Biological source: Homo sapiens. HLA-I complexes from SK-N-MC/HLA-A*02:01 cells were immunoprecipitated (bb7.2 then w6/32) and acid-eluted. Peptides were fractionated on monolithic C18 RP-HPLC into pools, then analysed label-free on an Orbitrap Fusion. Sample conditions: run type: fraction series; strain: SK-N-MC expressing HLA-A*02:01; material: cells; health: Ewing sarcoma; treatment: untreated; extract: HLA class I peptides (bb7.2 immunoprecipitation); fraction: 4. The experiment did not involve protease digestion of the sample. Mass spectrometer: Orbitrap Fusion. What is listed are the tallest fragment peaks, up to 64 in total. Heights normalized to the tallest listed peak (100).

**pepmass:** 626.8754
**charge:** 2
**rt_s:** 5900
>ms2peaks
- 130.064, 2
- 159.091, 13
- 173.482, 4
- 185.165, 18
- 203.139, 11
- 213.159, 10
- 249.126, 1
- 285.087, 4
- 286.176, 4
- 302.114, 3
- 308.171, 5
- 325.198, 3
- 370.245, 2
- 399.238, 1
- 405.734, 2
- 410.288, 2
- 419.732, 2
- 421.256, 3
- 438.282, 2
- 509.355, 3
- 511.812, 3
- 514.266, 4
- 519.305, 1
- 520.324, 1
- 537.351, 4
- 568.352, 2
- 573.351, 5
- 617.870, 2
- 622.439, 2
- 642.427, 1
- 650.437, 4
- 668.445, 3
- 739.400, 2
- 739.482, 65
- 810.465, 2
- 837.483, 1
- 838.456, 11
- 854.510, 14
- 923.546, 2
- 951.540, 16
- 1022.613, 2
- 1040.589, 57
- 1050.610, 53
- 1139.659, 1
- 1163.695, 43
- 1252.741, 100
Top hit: LVWDPARLVLA
Estimated confidence: 99%
Other candidates: n/a
PTMs: none
Calculated monoisotopic mass: 1251.7339 Da
Backbone bonds with an ion: 9 of 10
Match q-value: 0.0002
Protein: Gamma-aminobutyric acid receptor subunit alpha-2 (GABRA2, P47869)
Location: 18-28
Species: Homo sapiens
Measured neutral mass: 1251.736 Da
Peak annotations: 203.139 -> y2+, 642.427 -> y6+, 739.482 -> y7+, 370.245 -> y7++, 854.510 -> y8+, 1040.589 -> y9+, 1139.659 -> y10+, 213.159 -> b2+, 399.238 -> b3+, 514.266 -> b4+, 838.456 -> b7+, 419.732 -> b7++, 951.540 -> b8+, 1050.610 -> b9+, 1163.695 -> b10+, 837.483 -> y8-NH3+, 573.351 -> b10-H2O++, 185.165 -> a2+, 810.465 -> a7+, 923.546 -> a8+, 1022.613 -> a9+, 617.870 -> parent-H2O++, 1252.741 -> parent+, 302.114 -> internal-WD, 325.198 -> internal-PAR, 438.282 -> internal-PARL, 537.351 -> internal-PARLV, 650.437 -> internal-PARLVL, 159.091 -> imm(W)